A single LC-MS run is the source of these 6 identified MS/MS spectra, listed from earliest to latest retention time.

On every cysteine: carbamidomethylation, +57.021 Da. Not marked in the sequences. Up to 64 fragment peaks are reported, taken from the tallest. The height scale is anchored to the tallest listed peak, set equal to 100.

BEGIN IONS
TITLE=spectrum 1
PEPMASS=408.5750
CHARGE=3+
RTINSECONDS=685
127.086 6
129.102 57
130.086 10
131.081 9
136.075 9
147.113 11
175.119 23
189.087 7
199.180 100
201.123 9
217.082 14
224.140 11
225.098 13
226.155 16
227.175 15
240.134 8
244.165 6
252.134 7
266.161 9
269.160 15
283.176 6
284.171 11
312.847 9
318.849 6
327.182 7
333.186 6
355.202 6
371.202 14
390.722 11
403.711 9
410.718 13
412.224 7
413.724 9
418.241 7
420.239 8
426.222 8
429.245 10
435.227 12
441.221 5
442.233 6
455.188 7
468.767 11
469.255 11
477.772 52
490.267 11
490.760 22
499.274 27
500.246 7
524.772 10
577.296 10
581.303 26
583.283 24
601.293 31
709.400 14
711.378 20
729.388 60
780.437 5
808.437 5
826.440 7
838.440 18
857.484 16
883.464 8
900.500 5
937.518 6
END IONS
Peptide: (carb)-LLPKKTESHK
Assignment confidence: 0.99
Mods: carbamylation on the N-terminus
Matched intensity: 41%
Fragment ions: 729.388 is y6, 129.102 is a1, 477.772 is y8^2, 601.293 is y5, 583.283 is y5-H2O, 711.378 is y6-H2O, 857.484 is y7, 371.202 is y3, 469.255 is y8-NH3^2, 468.767 is y8-H2O^2, 147.113 is y1, 284.171 is y2, 130.086 is y1-NH3, 429.245 is y7^2, 266.161 is y2-H2O, 420.239 is y7-H2O^2, 455.188 is internal TESH, 500.246 is y4, 937.518 is y8-NH3, 318.849 is y8^3

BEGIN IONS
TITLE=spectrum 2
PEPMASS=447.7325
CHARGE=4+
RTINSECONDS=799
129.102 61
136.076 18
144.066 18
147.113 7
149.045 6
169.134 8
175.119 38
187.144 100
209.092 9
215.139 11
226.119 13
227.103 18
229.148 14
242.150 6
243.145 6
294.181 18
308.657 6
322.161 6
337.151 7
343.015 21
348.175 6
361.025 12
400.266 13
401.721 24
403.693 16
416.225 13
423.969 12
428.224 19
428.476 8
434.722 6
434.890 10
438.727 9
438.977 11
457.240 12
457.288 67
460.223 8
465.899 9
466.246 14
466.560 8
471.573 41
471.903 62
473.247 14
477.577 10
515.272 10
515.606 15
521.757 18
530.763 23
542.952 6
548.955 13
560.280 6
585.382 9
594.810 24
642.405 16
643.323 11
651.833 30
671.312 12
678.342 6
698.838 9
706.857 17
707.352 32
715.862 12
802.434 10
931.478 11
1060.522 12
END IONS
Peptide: (ac)-TTLQNKEECGKGPKR
Assignment confidence: 0.99
Mods: acetylation on the N-terminus
Matched intensity: 57%
Fragment ions: 187.144 is internal TL-CO, 457.288 is y4, 175.119 is y1, 707.352 is y12-NH3^2, 651.833 is y11^2, 401.721 is y7^2, 594.810 is y10^2, 530.763 is y9^2, 144.066 is b1, 521.757 is y9-H2O^2, 227.103 is b2-H2O, 706.857 is y12-H2O^2, 642.405 is y6, 515.606 is y13^3 isotope, 466.246 is y8^2, 229.148 is y4^2, 400.266 is y3, 548.955 is y14^3, 457.240 is y8-H2O^2, 1060.522 is y9, 715.862 is y12^2, 931.478 is y8, 643.323 is y11-NH3^2, 215.139 is internal TL, 434.890 is y11^3, 477.577 is y12^3, 515.272 is y13^3, 802.434 is y7, 585.382 is y5, 243.145 is internal NK, 242.150 is internal LQ

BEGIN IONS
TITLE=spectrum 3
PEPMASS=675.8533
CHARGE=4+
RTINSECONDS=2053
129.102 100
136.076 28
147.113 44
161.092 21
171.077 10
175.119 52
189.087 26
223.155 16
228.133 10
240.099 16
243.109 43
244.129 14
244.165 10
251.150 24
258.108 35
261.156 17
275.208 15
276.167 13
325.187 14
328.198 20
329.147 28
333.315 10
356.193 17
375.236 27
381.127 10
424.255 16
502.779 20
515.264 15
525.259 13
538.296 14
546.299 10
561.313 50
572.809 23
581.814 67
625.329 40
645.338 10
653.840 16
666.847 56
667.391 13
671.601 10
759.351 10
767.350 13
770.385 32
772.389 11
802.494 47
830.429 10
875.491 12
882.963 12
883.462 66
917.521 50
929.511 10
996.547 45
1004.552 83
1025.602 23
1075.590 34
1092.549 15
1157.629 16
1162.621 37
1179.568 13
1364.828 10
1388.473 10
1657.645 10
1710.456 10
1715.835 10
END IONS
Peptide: YRETSLLFDPKTSSASDKLWVTR
Assignment confidence: 0.90
Mods: none
Matched intensity: 46%
Fragment ions: 1004.552 is y8, 581.814 is y10^2, 666.847 is b11-H2O^2, 175.119 is y1, 917.521 is y7, 561.313 is y4, 802.494 is y6, 625.329 is y11^2, 1162.621 is y10, 1075.590 is y9, 136.076 is Y immonium, 375.236 is y3, 189.087 is internal TS, 572.809 is y10-H2O^2, 161.092 is internal TS-CO, 502.779 is y8^2, 538.296 is y9^2, 244.129 is internal DK, 276.167 is y2, 671.601 is precursor-NH3^4, 171.077 is internal TS-H2O

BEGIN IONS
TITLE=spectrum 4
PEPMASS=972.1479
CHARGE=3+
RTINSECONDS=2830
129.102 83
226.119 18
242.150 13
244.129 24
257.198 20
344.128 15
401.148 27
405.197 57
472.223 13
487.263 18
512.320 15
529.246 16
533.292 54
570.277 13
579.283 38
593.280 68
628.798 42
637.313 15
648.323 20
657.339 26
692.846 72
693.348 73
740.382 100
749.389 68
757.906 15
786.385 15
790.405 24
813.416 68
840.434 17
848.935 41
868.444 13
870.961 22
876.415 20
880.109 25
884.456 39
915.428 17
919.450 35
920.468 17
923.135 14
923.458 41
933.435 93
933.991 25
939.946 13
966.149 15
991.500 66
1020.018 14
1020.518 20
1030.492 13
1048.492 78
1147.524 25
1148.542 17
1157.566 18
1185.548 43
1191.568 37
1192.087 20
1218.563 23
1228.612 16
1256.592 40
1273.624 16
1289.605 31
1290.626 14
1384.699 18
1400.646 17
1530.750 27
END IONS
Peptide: EYDRLLEEHAKLQAAVDGPMDKKEE
Assignment confidence: 0.99
Mods: none
Matched intensity: 74%
Fragment ions: 740.382 is b12-H2O^2, 933.435 is y8, 1048.492 is b8, 693.348 is b11^2 isotope, 692.846 is b11^2, 749.389 is b12^2, 593.280 is b9^2, 813.416 is b13^2, 991.500 is b17^2, 405.197 is y3, 533.292 is y4, 1185.548 is b9, 628.798 is b10^2, 848.935 is b14^2, 1256.592 is b10, 884.456 is b15^2, 1191.568 is b21^2, 919.450 is b7, 1289.605 is y12, 1530.750 is y14, 401.148 is internal DGPM, 933.991 is b16^2, 1147.524 is y10, 790.405 is b6, 244.129 is internal DK, 1218.563 is y11, 1020.518 is b18^2 isotope, 648.323 is y5, 876.415 is y7, 257.198 is internal KK, 1384.699 is b11, 915.428 is y8-H2O, 1400.646 is y13-NH3, 344.128 is internal PMD, 512.320 is internal RLLE, 966.149 is precursor-H2O^3, 1020.018 is b18^2, 1030.492 is b8-H2O, 472.223 is internal PMDK, 242.150 is internal LQ

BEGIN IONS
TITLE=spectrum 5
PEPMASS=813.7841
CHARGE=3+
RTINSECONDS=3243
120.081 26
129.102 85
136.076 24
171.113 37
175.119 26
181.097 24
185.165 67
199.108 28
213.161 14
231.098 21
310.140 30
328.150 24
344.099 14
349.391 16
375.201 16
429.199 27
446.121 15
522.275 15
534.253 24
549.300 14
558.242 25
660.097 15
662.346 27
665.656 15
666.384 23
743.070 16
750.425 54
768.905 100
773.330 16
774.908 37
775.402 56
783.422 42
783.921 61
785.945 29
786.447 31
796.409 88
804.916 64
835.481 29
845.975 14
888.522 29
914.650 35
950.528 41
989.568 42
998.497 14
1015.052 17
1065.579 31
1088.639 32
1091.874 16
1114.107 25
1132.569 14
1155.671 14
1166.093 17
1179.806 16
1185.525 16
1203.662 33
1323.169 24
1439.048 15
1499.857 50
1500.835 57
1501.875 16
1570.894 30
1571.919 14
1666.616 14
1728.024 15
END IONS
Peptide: VLPTETEVAPAKDVTLLKETER
Assignment confidence: 0.99
Mods: none
Matched intensity: 41%
Fragment ions: 185.165 is a2, 750.425 is y13^2, 1499.857 is y13, 989.568 is y8, 950.528 is y17^2, 1203.662 is y10, 1088.639 is y9, 786.447 is y14^2 isotope, 1065.579 is y19^2, 310.140 is internal PTE-H2O, 1570.894 is y14, 785.945 is y14^2, 835.481 is y15^2, 888.522 is y7, 662.346 is y5, 429.199 is internal PTET, 175.119 is y1, 558.242 is internal PTETE, 1114.107 is y20^2, 534.253 is y4, 328.150 is internal PTE, 666.384 is y11^2, 1015.052 is y18^2, 743.070 is y20^3, 213.161 is b2

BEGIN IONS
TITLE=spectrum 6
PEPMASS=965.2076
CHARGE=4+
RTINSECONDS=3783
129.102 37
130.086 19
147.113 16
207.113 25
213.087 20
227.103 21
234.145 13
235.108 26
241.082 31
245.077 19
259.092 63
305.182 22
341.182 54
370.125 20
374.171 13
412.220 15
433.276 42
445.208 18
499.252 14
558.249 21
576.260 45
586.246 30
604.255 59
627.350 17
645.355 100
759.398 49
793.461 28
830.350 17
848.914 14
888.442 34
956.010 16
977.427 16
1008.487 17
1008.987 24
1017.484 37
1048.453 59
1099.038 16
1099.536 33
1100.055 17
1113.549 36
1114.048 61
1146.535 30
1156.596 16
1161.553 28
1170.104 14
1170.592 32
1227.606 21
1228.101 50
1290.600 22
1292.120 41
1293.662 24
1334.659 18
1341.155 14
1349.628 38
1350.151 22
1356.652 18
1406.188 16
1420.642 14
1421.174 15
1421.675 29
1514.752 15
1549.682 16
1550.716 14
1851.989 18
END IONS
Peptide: SFMTHPEFAIEEELPRTPLLDEEEEENPDKASK
Assignment confidence: 0.99
Mods: none
Matched intensity: 80%
Fragment ions: 645.355 is y6, 259.092 is internal EE, 1114.048 is b19^2 isotope, 604.255 is b5, 1048.453 is b9, 341.182 is internal PDK, 1228.101 is b21^2 isotope, 759.398 is y7, 576.260 is a5, 433.276 is y4, 1292.120 is b22^2, 129.102 is y1-H2O, 1017.484 is y9, 1113.549 is b19^2, 888.442 is y8, 1099.536 is y19^2 isotope, 241.082 is internal EE-H2O, 1146.535 is y10, 586.246 is b5-H2O, 1421.675 is b24^2 isotope, 1161.553 is b10, 235.108 is b2, 207.113 is a2, 1008.987 is b17^2 isotope, 1290.600 is b11, 305.182 is y3, 1227.606 is b21^2, 227.103 is internal PE, 213.087 is internal PD, 245.077 is internal DE, 130.086 is y1-NH3, 1356.652 is b23^2, 445.208 is internal PEFA, 627.350 is y6-H2O, 830.350 is b7, 1008.487 is b17^2, 1099.038 is y19^2, 977.427 is b8, 147.113 is y1, 1421.174 is b24^2, 412.220 is internal PDKA, 1514.752 is y26^2, 499.252 is internal PDKAS, 1170.104 is b20^2, 374.171 is internal PEF, 234.145 is y2

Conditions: This sample is of Homo sapiens origin. The sample: clinical group: histologically normal; time: fetal; material: ovary; extract: basic reversed-phase peptide fractionation; method: basic reversed-phase fractionation, LTQ Orbitrap Elite; fraction: 07. The data were collected using HCD fragmentation.